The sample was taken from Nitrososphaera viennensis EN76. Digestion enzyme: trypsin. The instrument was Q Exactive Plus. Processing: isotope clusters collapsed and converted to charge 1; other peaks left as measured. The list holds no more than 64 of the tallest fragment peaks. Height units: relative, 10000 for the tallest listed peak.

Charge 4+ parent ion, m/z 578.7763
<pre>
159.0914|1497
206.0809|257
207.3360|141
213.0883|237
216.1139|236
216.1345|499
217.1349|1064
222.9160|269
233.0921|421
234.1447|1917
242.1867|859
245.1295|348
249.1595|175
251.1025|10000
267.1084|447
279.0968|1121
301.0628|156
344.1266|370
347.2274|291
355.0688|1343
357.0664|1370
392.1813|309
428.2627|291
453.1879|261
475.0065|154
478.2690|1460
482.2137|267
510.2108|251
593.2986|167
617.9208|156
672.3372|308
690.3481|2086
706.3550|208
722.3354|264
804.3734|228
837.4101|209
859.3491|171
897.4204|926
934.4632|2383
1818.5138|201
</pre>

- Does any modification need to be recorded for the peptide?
  No.

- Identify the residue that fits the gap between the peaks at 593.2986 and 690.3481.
  The residue matching the gap of 97.0495 is proline (P), residue mass 97.0528.

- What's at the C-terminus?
  Lysine, written K.

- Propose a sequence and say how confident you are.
  #1 DYIKWYGWEHPFPDMLSK	0.99

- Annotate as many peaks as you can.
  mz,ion
159.0914,imm. W
213.0883,int PD
216.1345,y2-H2O
217.1349,int PF-CO
234.1447,y2
242.1867,int IK
245.1295,int PF
251.1025,a2
267.1084,int EH
279.0968,b2
344.1266,int PDM
347.2274,y3
392.1813,b3
428.2627,int IKW
453.1879,int WEH
478.2690,y4
510.2108,int GWEH
593.2986,y5
672.3372,y6-H2O
690.3481,y6
706.3550,b5
722.3354,y12²⁺
837.4101,y7
934.4632,y8